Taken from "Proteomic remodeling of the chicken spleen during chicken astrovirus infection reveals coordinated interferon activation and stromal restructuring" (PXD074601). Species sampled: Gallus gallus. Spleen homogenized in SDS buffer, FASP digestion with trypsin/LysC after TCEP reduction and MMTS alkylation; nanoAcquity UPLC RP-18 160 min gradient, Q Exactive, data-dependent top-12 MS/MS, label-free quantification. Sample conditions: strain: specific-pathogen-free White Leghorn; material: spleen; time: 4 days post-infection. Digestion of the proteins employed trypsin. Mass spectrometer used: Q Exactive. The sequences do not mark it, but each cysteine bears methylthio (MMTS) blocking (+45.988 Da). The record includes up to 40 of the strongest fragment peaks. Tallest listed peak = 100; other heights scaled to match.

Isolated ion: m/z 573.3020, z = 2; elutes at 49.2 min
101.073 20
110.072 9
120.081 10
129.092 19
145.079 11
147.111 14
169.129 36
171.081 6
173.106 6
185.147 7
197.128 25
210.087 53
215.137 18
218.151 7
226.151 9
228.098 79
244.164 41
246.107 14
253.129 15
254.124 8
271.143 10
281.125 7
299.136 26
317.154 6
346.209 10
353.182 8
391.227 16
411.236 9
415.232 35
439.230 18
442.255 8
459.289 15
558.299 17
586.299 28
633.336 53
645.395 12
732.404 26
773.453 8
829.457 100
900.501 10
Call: GSTAPVGGGAFPK 99%
Mods: none
Calculated mass: 1144.5877 Da
Precursor error: +1.5 ppm
Bonds covered: 7 of 12
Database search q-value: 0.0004
Protein's organism: Gallus gallus
Neutral mass: 1144.589 Da
Order not shown by the fragments: G1-T3, G7-A10
Explained peaks: 829.457: y9 | 228.098: b3-H2O | 633.336: y7 | 244.164: y2 | 415.232: y9^2+ | 299.136: b4-H2O | 732.404: y8 | 197.128: int. PV | 439.230: int. PVGGGA | 391.227: y3 | 246.107: b3 | 147.111: y1 | 120.081: imm F | 900.501: y10